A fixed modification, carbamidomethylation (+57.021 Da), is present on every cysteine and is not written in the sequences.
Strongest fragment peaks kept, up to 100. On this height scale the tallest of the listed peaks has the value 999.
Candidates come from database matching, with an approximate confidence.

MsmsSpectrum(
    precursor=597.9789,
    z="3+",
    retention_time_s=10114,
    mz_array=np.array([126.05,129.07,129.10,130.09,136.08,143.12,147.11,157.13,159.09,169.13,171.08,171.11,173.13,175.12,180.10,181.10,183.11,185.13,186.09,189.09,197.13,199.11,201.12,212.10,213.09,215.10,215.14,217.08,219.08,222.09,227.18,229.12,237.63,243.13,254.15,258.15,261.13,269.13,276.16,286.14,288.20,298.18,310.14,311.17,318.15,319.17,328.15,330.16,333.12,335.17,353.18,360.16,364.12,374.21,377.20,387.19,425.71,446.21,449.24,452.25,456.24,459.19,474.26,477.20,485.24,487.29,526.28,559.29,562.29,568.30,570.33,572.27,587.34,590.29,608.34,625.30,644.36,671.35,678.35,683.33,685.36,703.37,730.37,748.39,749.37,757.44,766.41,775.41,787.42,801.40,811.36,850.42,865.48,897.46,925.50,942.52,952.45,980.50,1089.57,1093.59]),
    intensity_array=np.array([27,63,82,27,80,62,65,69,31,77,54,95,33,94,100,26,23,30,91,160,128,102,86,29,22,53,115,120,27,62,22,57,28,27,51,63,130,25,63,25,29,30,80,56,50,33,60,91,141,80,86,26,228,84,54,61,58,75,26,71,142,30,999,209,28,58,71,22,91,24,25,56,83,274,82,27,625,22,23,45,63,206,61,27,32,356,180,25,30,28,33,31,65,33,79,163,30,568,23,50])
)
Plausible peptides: {"SEM(ox)LLLM(ox)GQLGIPTEK": 0.99}
Formula: C77H134N18O26S2; Theoretical neutral mass: 1790.9158 Da; Mass error: -0.5 ppm; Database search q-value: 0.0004; Neutral mass: 1790.915 Da; Order not shown by the fragments: S1-E2, G8-Q9
Annotation: y1 +K = 147.11, y2 +E = 276.16, y3 +T = 377.20, y4 +P = 474.26, y4^2 = 237.63, y5 +I = 587.34, y6 +G = 644.36, y7 +L = 757.44, y9 +GQ = 942.52, y10 +M(ox) = 1089.57, b2 +SE = 217.08, b3 +M(ox) = 364.12, b4 +L = 477.20, b5 +L = 590.29, b6 +L = 703.37, y1-H2O = 129.10, y1-NH3 = 130.09, y2-H2O = 258.15, y3-H2O^2 = 180.10, y4-H2O = 456.24, y4-NH3^2 = 229.12, y9-NH3 = 925.50, b4-H2O = 459.19, b5-H2O = 572.27, b6-H2O = 685.36, a2 = 189.09, a5 = 562.29, internal-LG-CO = 143.12, internal-LG = 171.11, internal-PT-H2O = 181.10, internal-GQ = 186.09, internal-PT = 199.11, internal-LL = 227.18, internal-M(ox)L = 261.13, internal-PTE-H2O = 310.14, internal-PTE = 328.15, internal-M(ox)GQ = 333.12, internal-M(ox)LL = 374.21, internal-LM(ox)GQ = 446.21, internal-M(ox)LLL = 487.29

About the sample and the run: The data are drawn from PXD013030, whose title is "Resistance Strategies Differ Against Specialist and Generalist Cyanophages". Sample conditions: organism: Synechococcus; treatment: cyanophage infection. Digestion enzyme: trypsin. The spectra come from Q Exactive, and fragmentation was by HCD.